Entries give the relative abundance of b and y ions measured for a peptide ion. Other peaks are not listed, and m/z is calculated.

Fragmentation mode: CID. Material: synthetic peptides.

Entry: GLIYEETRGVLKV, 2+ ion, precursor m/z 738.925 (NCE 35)
246.181 99 y2
284.197 86 b3
359.265 123 y3
386.756 12 y7 2+
458.334 247 y4
481.751 25 b8 2+
510.261 49 b9 2+
515.355 74 y5
515.798 62 y9 2+
559.796 37 b10 2+
576.303 74 b5
597.330 358 y10 2+
616.338 123 b11 2+
653.872 160 y11 2+
671.456 136 y6
680.385 469 b12 2+
705.345 49 b6
710.414 62 y12 2+
772.504 185 y7
806.393 12 b7
901.547 148 y8
962.494 160 b8
1019.516 456 b9
1030.589 185 y9
1118.584 679 b10
1193.652 247 y10
1231.668 999 b11
1306.737 25 y11

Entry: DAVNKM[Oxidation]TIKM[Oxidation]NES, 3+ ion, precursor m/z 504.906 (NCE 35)
187.071 89 b2
286.140 63 b3
338.160 13 b6 2+
388.684 51 b7 2+
445.226 228 b8 2+
493.220 822 y8 2+
496.171 13 y4
582.791 25 b10 2+
614.289 177 y10 2+
624.266 190 y5
639.813 190 b11 2+
663.823 278 y11 2+
704.334 999 b12 2+
776.361 38 b7
889.445 25 b8

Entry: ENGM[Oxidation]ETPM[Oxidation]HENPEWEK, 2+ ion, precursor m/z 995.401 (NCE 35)
462.235 192 y3
577.192 38 b5
591.277 77 y4
678.240 38 b6
688.330 461 y5
707.309 77 y11 2+
802.373 346 y6
873.859 230 y14 2+
922.328 692 b8
931.416 999 y7
1059.387 77 b9
1068.474 192 y8
1188.430 115 b10
1302.473 192 b11
1312.563 807 y10
1413.610 192 y11
1528.568 115 b13
1714.647 77 b14

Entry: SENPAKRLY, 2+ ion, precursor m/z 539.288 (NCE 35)
182.081 20 y1
217.082 130 b2
295.165 30 y2
325.703 20 y5 2+
331.125 40 b3
374.229 210 y6 2+
392.209 40 b7 2+
431.251 999 y7 2+
448.751 120 b8 2+
451.266 160 y3
495.772 40 y8 2+
499.215 20 b5
579.361 100 y4
650.398 70 y5
747.451 609 y6
783.411 20 b7
861.494 100 y7

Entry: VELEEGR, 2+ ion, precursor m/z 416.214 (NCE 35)
175.119 10 y1
229.118 470 b2
232.140 40 y2
302.158 40 y5 2+
342.202 80 b3
361.183 70 y3
366.680 40 y6 2+
471.245 30 b4
490.226 180 y4
600.288 20 b5
603.310 999 y5
732.352 50 y6